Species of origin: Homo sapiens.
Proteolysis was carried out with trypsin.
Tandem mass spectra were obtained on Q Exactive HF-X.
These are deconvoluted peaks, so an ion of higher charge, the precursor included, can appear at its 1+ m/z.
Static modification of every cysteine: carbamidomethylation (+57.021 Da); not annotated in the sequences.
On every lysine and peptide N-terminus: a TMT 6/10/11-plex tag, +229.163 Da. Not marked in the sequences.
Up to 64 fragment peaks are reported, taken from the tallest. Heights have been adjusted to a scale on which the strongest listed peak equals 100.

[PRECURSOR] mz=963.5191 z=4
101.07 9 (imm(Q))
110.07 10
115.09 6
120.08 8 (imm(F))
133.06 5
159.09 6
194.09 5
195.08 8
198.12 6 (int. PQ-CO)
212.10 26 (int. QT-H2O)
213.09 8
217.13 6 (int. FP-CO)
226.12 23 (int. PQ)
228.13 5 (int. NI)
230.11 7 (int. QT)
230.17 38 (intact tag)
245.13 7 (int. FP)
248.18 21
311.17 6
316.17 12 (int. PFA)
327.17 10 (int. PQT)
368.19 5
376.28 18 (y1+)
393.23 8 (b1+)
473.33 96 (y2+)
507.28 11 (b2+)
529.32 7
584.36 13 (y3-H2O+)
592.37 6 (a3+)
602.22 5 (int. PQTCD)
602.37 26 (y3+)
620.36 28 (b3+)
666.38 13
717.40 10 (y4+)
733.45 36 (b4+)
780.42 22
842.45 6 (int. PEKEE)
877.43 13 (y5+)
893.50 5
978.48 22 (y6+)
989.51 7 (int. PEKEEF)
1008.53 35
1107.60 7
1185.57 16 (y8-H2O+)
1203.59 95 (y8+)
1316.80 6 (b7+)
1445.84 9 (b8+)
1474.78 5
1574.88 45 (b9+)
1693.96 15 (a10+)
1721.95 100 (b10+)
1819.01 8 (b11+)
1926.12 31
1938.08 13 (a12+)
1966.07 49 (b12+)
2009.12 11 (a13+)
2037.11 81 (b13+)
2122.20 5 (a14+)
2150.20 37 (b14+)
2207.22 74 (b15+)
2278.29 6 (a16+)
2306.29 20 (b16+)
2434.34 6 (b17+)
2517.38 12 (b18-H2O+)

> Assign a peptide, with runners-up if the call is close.
YNILPEKEEFPFALGVQTLPQTCDEPK - near certain